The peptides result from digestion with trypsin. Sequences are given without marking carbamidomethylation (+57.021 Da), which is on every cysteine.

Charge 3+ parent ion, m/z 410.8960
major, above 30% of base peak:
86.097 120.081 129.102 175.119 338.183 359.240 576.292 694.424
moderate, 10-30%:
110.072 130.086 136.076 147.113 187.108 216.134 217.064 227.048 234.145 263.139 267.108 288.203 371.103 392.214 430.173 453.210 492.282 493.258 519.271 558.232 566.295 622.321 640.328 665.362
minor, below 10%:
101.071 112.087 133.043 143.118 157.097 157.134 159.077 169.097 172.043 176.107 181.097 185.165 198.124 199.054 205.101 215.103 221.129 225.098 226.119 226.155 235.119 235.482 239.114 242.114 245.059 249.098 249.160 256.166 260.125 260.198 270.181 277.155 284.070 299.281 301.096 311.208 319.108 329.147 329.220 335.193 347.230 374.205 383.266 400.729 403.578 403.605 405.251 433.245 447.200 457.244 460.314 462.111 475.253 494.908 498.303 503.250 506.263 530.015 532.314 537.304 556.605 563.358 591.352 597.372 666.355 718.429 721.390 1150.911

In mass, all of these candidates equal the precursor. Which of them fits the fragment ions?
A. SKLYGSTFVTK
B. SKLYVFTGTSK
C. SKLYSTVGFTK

B

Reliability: near certain, 99%
Interpreted peaks: 147.113 y1; 234.145 y2; 335.193 y3; 392.214 y4; 493.258 y5; 640.328 y6; 216.134 b2; 329.220 b3; 492.282 b4; 591.352 b5; 129.102 y1-H2O; 130.086 y1-NH3; 374.205 y4-H2O; 622.321 y6-H2O; 198.124 b2-H2O; 311.208 b3-H2O; 475.253 b4-NH3; 721.390 b6-NH3; 563.358 a5; 242.114 int. TGT-H2O; 260.125 int. TGT; 405.251 int. KLY; 86.097 imm. L/I; 120.081 imm. F; 136.076 imm. Y
Apparently also in the isolation window: VDVPKPHISIK, 3+, precursor 411.58. Ions: 215.103 b2; 260.198 y2; 347.230 y3; 460.314 y4; 597.372 y5; 694.424 y6